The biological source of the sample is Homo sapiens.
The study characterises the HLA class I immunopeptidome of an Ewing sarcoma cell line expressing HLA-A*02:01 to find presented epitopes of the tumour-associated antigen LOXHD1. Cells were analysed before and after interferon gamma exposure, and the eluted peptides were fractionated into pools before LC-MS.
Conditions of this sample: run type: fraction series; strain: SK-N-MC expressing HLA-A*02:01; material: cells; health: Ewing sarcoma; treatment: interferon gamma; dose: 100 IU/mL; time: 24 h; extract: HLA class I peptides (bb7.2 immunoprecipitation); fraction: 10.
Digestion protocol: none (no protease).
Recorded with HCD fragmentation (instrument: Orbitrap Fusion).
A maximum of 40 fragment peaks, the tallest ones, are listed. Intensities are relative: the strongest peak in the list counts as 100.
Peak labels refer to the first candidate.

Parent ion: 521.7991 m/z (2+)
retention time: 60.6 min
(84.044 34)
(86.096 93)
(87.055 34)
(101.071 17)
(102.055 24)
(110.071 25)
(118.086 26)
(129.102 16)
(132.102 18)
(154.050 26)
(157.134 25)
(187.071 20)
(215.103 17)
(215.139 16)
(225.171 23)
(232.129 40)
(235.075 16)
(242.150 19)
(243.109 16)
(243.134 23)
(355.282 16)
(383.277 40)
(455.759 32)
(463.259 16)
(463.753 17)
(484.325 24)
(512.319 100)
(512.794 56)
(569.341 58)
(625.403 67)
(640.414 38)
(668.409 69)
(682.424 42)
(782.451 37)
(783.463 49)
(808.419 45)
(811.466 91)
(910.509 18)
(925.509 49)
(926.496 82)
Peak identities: [(118.086, "y1"), (232.129, "y2"), (383.277, "b3"), (512.319, "b4"), (625.403, "b5"), (682.424, "b6"), (811.466, "b7"), (925.509, "b8"), (463.259, "b8 2+"), (215.103, "y2-NH3"), (355.282, "a3"), (484.325, "a4"), (512.794, "prec-H2O 2+"), (187.071, "internal GE"), (215.139, "internal IE-CO"), (243.134, "internal IE"), (84.044, "immonium E-H2O"), (86.096, "immonium L/I"), (87.055, "immonium N"), (102.055, "immonium E")]
Hits: {"RLIEIGENV": 0.99}
Modifications: none; Elemental formula: C45H79N13O15; Error: +1.7 ppm; Explained intensity: 56%; Protein match: DNA polymerase alpha catalytic subunit (POLA1, P09884); Location: 1115-1123; Organism: Homo sapiens; Observed mass: 1041.584 Da